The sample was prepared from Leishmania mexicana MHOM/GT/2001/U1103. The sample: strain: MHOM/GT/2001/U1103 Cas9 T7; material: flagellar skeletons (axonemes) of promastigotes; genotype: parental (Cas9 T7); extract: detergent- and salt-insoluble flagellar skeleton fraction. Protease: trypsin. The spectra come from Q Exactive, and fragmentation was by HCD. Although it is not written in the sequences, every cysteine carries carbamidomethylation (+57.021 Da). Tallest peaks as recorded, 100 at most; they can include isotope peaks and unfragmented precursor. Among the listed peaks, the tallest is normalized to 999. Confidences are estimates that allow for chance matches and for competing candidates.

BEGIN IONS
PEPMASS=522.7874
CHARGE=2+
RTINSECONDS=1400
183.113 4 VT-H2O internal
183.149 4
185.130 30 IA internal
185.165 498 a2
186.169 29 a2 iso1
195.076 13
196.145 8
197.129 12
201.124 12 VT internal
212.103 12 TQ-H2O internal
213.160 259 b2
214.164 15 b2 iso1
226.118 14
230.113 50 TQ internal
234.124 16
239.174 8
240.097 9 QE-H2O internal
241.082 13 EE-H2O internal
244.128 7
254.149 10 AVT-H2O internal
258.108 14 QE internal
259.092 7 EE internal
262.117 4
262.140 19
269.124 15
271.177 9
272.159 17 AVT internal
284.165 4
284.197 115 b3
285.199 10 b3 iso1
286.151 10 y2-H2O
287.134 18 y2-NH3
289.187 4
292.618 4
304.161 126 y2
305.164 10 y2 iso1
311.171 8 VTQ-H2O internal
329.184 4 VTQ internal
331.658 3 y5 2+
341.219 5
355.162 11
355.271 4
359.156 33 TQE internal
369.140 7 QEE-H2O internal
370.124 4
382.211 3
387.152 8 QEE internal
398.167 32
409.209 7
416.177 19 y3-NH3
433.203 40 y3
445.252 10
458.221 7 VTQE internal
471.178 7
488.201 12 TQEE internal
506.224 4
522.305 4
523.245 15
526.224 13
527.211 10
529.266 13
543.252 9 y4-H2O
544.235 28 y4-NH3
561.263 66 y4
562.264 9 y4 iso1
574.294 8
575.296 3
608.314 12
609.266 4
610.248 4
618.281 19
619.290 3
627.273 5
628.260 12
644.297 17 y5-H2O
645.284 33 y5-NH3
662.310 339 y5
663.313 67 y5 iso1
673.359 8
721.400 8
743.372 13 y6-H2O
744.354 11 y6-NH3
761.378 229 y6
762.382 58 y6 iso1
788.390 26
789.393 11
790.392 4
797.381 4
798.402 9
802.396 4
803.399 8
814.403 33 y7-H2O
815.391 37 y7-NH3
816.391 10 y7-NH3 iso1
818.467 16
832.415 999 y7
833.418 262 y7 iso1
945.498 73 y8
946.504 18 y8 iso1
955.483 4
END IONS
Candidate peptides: {"VIAVTQEER": 0.99}
Mods: none | Chemical formula: C44H77N13O16 | Error: -0.8 ppm | Share of listed intensity explained: 89% | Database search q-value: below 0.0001